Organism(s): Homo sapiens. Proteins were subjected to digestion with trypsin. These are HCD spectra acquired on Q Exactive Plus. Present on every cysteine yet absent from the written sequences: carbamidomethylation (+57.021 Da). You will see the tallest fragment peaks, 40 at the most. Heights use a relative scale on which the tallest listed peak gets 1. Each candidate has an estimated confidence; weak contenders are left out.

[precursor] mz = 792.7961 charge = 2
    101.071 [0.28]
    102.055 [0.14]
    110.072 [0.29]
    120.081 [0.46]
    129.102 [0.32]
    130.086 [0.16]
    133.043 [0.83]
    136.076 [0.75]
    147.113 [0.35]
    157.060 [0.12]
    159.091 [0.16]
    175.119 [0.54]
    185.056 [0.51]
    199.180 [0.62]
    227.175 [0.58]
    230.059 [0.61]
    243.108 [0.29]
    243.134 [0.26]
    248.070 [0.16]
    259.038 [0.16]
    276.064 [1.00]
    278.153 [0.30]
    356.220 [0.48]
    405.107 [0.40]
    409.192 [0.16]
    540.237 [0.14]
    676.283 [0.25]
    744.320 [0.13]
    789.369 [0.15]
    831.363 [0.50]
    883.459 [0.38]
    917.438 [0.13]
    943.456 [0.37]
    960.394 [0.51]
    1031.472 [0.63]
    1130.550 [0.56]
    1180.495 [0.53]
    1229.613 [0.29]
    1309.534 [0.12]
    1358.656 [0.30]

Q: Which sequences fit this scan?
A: CDEGYESGFMMMK
Reliability: 99%

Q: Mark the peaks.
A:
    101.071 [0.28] ?
    102.055 [0.14] E immonium
    110.072 [0.29] ?
    120.081 [0.46] F immonium
    129.102 [0.32] y1-H2O
    130.086 [0.16] y1-NH3
    133.043 [0.83] a1
    136.076 [0.75] Y immonium
    147.113 [0.35] y1
    157.060 [0.12] ?
    159.091 [0.16] ?
    175.119 [0.54] ?
    185.056 [0.51] ?
    199.180 [0.62] ?
    227.175 [0.58] ?
    230.059 [0.61] ?
    243.108 [0.29] ?
    243.134 [0.26] ?
    248.070 [0.16] a2
    259.038 [0.16] ?
    276.064 [1.00] b2
    278.153 [0.30] y2
    356.220 [0.48] ?
    405.107 [0.40] b3
    409.192 [0.16] y3
    540.237 [0.14] y4
    676.283 [0.25] ?
    744.320 [0.13] y6
    789.369 [0.15] ?
    831.363 [0.50] y7
    883.459 [0.38] ?
    917.438 [0.13] ?
    943.456 [0.37] ?
    960.394 [0.51] y8
    1031.472 [0.63] ?
    1130.550 [0.56] ?
    1180.495 [0.53] y10
    1229.613 [0.29] ?
    1309.534 [0.12] y11
    1358.656 [0.30] ?
Likely interfering peptide: ILEVVNQIQDEER [z=2] - y1 175.119, b2 227.175, b3 356.220, y6 789.369, y8 1031.472, y9 1130.550, y10 1229.613, y11 1358.656